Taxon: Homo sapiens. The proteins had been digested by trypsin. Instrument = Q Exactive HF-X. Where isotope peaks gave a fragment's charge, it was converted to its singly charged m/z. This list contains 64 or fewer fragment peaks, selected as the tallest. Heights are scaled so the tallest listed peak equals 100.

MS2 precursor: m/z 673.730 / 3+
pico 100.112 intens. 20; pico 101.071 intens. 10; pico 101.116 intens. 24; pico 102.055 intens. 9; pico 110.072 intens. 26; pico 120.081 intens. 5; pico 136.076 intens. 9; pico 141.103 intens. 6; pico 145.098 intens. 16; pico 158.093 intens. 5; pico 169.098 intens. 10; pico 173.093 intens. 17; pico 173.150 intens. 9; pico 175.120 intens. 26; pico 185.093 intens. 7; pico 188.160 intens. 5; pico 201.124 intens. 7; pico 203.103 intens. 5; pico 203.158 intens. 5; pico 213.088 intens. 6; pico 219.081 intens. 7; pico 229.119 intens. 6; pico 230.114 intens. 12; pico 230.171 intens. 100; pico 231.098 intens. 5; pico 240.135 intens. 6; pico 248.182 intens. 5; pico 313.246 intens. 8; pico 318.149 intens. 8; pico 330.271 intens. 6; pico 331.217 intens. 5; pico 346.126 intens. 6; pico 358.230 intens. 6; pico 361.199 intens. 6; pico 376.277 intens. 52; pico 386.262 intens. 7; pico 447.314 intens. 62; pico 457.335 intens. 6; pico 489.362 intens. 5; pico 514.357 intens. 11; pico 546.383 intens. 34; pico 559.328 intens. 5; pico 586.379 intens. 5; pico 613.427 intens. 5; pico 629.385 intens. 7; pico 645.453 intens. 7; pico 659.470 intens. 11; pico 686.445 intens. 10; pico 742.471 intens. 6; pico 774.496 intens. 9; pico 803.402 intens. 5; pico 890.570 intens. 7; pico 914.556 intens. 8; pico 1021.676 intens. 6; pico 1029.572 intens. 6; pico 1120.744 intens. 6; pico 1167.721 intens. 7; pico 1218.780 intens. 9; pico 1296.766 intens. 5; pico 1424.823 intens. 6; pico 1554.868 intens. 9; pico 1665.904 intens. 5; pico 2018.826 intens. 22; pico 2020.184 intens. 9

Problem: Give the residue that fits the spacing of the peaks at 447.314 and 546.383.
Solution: The gap amounts to 99.069; the matching residue is valine (V) at residue mass 99.068.

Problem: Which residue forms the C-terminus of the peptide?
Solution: Lysine [K].

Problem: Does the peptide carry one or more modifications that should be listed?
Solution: Modified: yes (a TMT 6/10/11-plex tag on K5 and a TMT 6/10/11-plex tag on K15).

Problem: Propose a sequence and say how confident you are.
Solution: TAGVK[TMT6plex]VETTEDLVAK[TMT6plex] 99%

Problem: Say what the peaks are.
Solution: 102.055: imm E; 145.098: a2; 173.093: b2; 230.114: b3; 230.171: cleaved tag; 346.126: TED internal; 376.277: y1; 447.314: y2; 514.357: GVK[TMT6plex] internal; 546.383: y3; 586.379: K[TMT6plex]VE internal; 613.427: GVK[TMT6plex]V internal; 659.470: y4; 686.445: b5; 774.496: y5; 914.556: b7; 1554.868: b13-H2O

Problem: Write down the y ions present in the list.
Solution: y1, y2, y3, y4 and y5.

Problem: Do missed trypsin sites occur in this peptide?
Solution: Missed cleavage count: 1; located after K5.